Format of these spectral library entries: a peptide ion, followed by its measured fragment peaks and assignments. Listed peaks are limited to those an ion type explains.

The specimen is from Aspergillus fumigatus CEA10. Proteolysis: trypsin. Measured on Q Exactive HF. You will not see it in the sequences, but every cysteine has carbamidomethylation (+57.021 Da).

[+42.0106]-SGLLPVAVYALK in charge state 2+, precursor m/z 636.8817
300.155 -- 100 b(3)+
272.160 -- 92 a(3)+
860.522 -- 58 y(8)+
268.166 -- 54 internal PVA
169.134 -- 31 internal PV-CO
367.234 -- 29 internal PVAV
129.102 -- 27 y(1)-H2O+
197.129 -- 25 internal PV
601.336 -- 25 internal PVAVYA
169.061 -- 21 b(2)-H2O+
494.298 -- 20 y(4)+
664.401 -- 20 y(6)+
136.076 -- 20 imm(Y)
147.113 -- 18 y(1)+
405.214 -- 15 internal AVYA
530.297 -- 15 internal PVAVY
334.177 -- 15 internal AVY
143.118 -- 13 internal GL-CO
331.234 -- 12 y(3)+
593.368 -- 11 y(5)+
130.087 -- 9 y(1)-NH3+
763.465 -- 9 y(7)+
260.196 -- 9 y(2)+
973.614 -- 8 y(9)+
187.072 -- 6 b(2)+
171.113 -- 6 internal GL
Certainty: confident

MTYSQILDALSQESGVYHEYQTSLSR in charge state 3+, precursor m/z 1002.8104
136.076 -- 100 imm(Y)
1120.537 -- 45 y(9)+
216.098 -- 41 internal SQ
1283.604 -- 41 y(10)+
300.156 -- 37 internal LDA
233.095 -- 34 b(2)+
215.085 -- 33 b(2)-H2O+
983.479 -- 32 y(8)+
854.436 -- 32 y(7)+
205.100 -- 30 a(2)+
378.149 -- 29 b(3)-H2O+
379.158 -- 24 internal YSQ
1526.726 -- 22 y(13)+
691.379 -- 20 y(6)+
563.316 -- 17 y(5)+
237.123 -- 17 internal TY-CO
329.182 -- 17 internal SQI
1439.692 -- 17 y(12)+
251.102 -- 16 internal YS
462.267 -- 16 y(4)+
175.119 -- 15 y(1)+
361.152 -- 15 internal YSQ-H2O
413.240 -- 13 internal ILDA
229.118 -- 13 internal LD
483.192 -- 12 b(4)+
265.118 -- 11 internal TY
223.107 -- 11 internal YS-CO
396.158 -- 11 b(3)+
262.150 -- 11 y(2)+
345.138 -- 9 internal SQE
1870.840 -- 9 y(16)+
242.149 -- 9 internal QI
187.071 -- 9 internal DA
Certainty: confident

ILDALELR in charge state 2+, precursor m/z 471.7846
716.394 -- 100 y(6)+
175.119 -- 73 y(1)+
199.181 -- 67 a(2)+
601.366 -- 60 y(5)+
288.202 -- 39 y(2)+
159.077 -- 38 internal DA-CO
829.471 -- 33 y(7)+
158.093 -- 19 y(1)-NH3+
300.155 -- 17 internal LDA
187.071 -- 14 internal DA
530.326 -- 12 y(4)+
227.174 -- 11 b(2)+
271.175 -- 10 y(2)-NH3+
429.198 -- 10 internal DALE
Certainty: confident

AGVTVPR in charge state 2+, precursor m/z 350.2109
472.288 -- 100 y(4)+
255.145 -- 38 y(2)-NH3+
272.171 -- 31 y(2)+
175.119 -- 21 y(1)+
628.378 -- 20 y(6)+
371.241 -- 19 y(3)+
129.103 -- 19 internal GV-CO
173.129 -- 11 internal VT-CO
571.356 -- 9 y(5)+
129.066 -- 7 b(2)+
183.113 -- 7 internal VT-H2O
201.123 -- 6 internal VT
258.145 -- 6 internal GVT
240.133 -- 3 internal GVT-H2O
228.134 -- 3 b(3)+
157.097 -- 3 internal GV
158.092 -- 3 y(1)-NH3+
610.366 -- 3 y(6)-H2O+
454.277 -- 3 y(4)-H2O+
311.171 -- 2 b(4)-H2O+
Certainty: confident